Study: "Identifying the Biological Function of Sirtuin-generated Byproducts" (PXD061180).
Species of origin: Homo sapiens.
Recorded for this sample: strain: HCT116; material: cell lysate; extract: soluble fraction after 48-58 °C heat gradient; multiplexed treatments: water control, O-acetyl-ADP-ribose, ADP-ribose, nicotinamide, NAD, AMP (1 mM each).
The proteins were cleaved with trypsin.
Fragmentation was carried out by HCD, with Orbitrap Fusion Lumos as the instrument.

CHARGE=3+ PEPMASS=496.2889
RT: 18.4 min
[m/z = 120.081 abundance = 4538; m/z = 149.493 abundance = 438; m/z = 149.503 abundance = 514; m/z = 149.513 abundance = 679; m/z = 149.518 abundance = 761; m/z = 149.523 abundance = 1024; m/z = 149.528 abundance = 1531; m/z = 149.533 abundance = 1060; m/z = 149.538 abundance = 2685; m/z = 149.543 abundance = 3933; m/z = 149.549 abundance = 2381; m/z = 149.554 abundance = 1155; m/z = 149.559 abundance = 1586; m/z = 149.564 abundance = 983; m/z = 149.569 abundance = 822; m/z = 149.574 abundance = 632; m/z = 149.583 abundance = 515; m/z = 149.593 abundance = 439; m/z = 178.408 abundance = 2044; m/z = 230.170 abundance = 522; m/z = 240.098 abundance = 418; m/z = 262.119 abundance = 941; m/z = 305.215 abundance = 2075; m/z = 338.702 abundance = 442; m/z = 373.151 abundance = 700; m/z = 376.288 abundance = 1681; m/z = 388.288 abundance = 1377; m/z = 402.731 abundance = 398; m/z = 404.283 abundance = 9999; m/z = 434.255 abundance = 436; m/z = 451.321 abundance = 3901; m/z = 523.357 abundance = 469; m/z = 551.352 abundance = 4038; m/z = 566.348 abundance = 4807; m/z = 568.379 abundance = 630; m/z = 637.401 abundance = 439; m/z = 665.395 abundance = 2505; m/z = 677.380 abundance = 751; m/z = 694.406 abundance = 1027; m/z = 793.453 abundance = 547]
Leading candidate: [TMTpro]-VFNQQDK[TMTpro] (secure, 99%)
Precursor mass error: +0.8 ppm
Intensity explained: 59%
Bond coverage: 6 of 6
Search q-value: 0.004
Taxon: Homo sapiens
Observed mass: 1485.845 Da
Specificity: one end was not made by the enzyme
Fragment assignments: y1 = 451.321, y2 = 566.348, y3 = 694.406, b1 = 404.283, b2 = 551.352, b3 = 665.395, b4 = 793.453, y3-17 = 677.380, y3-18^2 = 338.702, y4-18^2 = 402.731, a1 = 376.288, a2 = 523.357, a3 = 637.401, internal-FN = 262.119, immonium F = 120.081, intact tag = 305.215